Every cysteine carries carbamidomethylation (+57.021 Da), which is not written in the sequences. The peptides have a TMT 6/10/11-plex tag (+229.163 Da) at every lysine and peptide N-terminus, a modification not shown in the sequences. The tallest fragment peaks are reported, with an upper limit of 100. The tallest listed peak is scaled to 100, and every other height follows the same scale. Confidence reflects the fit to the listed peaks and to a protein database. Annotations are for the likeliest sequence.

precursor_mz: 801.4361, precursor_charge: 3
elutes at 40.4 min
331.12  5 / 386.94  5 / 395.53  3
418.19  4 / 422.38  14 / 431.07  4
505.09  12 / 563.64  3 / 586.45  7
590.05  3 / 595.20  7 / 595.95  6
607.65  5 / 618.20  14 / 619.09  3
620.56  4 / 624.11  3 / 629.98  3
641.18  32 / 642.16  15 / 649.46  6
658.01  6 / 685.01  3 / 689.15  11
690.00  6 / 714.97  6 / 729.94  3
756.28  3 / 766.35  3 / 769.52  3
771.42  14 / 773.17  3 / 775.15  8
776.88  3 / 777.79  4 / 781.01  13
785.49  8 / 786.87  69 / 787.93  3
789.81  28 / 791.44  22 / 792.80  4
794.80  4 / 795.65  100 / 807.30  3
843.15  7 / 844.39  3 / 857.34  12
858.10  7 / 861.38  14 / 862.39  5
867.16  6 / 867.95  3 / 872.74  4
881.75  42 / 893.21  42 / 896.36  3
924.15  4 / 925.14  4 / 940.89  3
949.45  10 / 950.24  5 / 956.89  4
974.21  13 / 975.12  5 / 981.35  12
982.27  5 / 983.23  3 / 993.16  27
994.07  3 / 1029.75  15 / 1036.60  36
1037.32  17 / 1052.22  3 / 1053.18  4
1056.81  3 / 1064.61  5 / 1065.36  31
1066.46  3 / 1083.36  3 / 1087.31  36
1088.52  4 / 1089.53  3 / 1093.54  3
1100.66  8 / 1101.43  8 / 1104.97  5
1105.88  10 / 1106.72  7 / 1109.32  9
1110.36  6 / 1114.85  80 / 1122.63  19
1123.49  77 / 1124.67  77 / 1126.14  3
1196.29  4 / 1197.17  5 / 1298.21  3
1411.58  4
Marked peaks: p-H2O³⁺ 795.65, b22²⁺ 1114.85, b17²⁺ 881.75, y19²⁺ 893.21, y22²⁺ 1036.60, y6 641.18, b21²⁺ 1065.36, y21²⁺ 993.16, b20²⁺ 1029.75, y6 iso1 642.16, b7 861.38, y16²⁺ 771.42, b4 618.20, b8 974.21, y18²⁺ 857.34, b3 505.09, y10-NH3 981.35, b5 689.15, y20²⁺ 949.45, b22-H2O²⁺ or b22-NH3²⁺ 1105.88, y15²⁺ 714.97, b5 iso1 690.00, b1 331.12, y10-NH3 iso1 982.27, b8 iso1 975.12, b7 iso1 862.39, b2 418.19, y12²⁺ 563.64, b4 iso1 619.09
Peptide call: TSSIATALNTSGAGGSRPAQAVR (0.99)
PTMs: only the fixed ones | Elemental formula: C96[13C]4H173N32[15N]O35 | Calculated mass: 2401.2876 Da | Precursor mass error: -0.5 ppm | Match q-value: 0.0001 | Neutral mass: 2401.286 Da | Residues whose order the peaks leave open: T6-A7, N9-S11, G12-R17, P18-Q20

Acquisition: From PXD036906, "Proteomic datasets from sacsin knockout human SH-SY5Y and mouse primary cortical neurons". The sample originates from Mus musculus. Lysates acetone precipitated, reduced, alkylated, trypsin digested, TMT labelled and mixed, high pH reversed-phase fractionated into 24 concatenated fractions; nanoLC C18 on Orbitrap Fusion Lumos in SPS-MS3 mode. Protein digestion was performed with trypsin. MS2 fragmentation method: CID. MS2 resolution: low (0.5 m/z tolerance).